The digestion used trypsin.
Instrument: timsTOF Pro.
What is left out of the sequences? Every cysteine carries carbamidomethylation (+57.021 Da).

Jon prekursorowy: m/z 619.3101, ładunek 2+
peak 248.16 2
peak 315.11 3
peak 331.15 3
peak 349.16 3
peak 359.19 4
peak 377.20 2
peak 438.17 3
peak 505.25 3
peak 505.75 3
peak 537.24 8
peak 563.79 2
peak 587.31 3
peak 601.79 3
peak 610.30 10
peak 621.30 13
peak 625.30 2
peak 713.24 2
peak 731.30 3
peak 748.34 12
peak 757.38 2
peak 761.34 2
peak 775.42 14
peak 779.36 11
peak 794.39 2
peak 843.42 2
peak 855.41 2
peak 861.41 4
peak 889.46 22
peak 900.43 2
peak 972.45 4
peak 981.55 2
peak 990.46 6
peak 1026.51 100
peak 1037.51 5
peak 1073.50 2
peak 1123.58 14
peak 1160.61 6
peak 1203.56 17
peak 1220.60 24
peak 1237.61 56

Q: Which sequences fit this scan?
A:
* NPHNGEVIETK (confidence 99%)

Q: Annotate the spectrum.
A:
ion	m/z
y2	248.16
b3-H2O	331.15
b3	349.16
y3-H2O	359.19
y3	377.20
y9-NH3++	505.25
precursor-H2O++	610.30
b7-NH3	731.30
b7	748.34
y7	775.42
b8-H2O	843.42
b8	861.41
y8	889.46
b9-H2O	972.45
b9	990.46
y9	1026.51
b10-H2O	1073.50
y10	1123.58
precursor	1237.61

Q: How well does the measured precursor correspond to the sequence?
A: The expected m/z is 619.3122, making the error -3.4 ppm.

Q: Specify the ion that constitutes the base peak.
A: You are looking at y9 at m/z 1026.51, which corresponds to the last 9 residues (HNGEVIETK), charge 1+.

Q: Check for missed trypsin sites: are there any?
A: None.

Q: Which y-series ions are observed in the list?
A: y2, y3, y7, y8, y9 and y10.